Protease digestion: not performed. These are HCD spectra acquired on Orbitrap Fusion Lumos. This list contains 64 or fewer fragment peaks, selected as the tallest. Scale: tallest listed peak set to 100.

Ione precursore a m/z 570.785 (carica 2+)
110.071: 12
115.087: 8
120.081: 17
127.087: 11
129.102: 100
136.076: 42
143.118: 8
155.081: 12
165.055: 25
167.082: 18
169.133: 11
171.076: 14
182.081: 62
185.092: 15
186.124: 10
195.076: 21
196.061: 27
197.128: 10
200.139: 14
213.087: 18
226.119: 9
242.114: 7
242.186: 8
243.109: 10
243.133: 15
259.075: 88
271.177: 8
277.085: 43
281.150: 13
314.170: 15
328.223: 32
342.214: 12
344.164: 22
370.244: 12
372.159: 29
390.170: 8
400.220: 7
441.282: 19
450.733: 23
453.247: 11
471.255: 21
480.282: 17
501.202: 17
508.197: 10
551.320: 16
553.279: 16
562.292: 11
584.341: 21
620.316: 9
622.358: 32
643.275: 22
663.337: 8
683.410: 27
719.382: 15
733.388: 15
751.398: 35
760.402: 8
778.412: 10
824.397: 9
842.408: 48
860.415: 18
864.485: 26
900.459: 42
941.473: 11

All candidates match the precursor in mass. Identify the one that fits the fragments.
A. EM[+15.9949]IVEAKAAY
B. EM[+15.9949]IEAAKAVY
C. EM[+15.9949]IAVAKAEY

(B)
Matching b and y ions: 5 for A, 10 for B and 5 for C.

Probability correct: 0.99
Annotated peaks:
* 182.081 = y1
* 281.150 = y2
* 480.282 = y4
* 551.320 = y5
* 622.358 = y6
* 751.398 = y7
* 864.485 = y8
* 277.085 = b2
* 390.170 = b3
* 860.415 = b8
* 733.388 = y7-H2O
* 213.087 = b2-CH4SO
* 259.075 = b2-H2O
* 372.159 = b3-H2O
* 501.202 = b4-H2O
* 643.275 = b6-H2O
* 842.408 = b8-H2O
* 941.473 = b9-H2O
* 200.139 = int AK
* 243.133 = int IE
* 271.177 = int AAK
* 314.170 = int IEA
* 342.214 = int AAKA
* 370.244 = int AKAV
* 400.220 = int EAAK
* 136.076 = immonium Y